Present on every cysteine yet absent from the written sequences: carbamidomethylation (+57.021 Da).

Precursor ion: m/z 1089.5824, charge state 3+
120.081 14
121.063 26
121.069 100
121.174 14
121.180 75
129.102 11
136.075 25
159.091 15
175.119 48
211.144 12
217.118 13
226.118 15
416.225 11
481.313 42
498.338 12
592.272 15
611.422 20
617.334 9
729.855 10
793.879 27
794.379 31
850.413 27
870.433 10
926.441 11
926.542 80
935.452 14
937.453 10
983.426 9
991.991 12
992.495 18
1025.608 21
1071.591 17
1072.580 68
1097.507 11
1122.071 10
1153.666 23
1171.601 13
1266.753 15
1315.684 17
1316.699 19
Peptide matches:
  GGIVHPHTSVEDLDELSTLLQVPLVAGTVNR (prob. 90%)
PTMs: none
Observed mass: 3265.725 Da
Stretches of unproven order: G1-E15, S17-L19, P23-V25, A26-N30
Ions assigned: y1 = 175.119, y6 = 617.334, y9 = 926.542, y10 = 1025.608, y11 = 1153.666, y12 = 1266.753, b15^2 = 793.879, b16^2 = 850.413, b18-18^2 = 935.452, b19-18^2 = 991.991, b25-18^2 = 1316.699, b15^2 M+1 = 794.379, b19-18^2 M+1 = 992.495

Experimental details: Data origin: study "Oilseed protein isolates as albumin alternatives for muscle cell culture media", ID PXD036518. Recorded for this sample: organism: Brassica napus; material: rapeseed protein isolate; extract: alkaline extraction, acid precipitation, soluble at pH 7.2, ultrafiltration 3 kDa. The protein sample was treated with trypsin for digestion. The instrument was Orbitrap Exploris 480, and the fragmentation method was HCD.